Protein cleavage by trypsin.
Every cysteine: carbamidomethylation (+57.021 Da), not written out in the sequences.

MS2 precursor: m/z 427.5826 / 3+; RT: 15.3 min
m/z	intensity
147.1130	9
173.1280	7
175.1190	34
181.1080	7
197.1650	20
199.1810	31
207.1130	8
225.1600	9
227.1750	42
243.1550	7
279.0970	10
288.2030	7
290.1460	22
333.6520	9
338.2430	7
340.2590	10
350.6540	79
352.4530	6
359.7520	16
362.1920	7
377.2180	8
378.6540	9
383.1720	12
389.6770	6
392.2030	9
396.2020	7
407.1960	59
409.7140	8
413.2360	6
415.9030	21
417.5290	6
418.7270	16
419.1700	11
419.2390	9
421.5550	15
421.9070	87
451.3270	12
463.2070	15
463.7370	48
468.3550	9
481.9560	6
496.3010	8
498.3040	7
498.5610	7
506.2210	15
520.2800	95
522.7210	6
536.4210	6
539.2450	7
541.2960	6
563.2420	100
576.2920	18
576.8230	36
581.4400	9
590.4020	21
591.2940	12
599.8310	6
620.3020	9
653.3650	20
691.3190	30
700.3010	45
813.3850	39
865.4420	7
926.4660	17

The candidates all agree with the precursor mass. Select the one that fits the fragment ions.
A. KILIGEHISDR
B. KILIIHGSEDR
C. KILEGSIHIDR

The answer is B, KILIIHGSEDR.

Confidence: 99%
Assigned peaks: 175.1190 (y(1)) | 199.1810 (IL-CO internal) | 225.1600 (b(2)-NH3) | 227.1750 (IL internal) | 290.1460 (y(2)) | 338.2430 (b(3)-NH3) | 340.2590 (ILI internal) | 350.6540 (y(6)++) | 359.7520 (b(6)++) | 407.1960 (y(7)++) | 421.9070 (p-NH3+++) | 451.3270 (b(4)-NH3) | 463.7370 (y(8)++) | 468.3550 (b(4)) | 496.3010 (b(9)++) | 506.2210 (y(4)) | 520.2800 (y(9)++) | 563.2420 (y(5)) | 576.8230 (y(10)++) | 581.4400 (b(5)) | 700.3010 (y(6)) | 813.3850 (y(7)) | 926.4660 (y(8))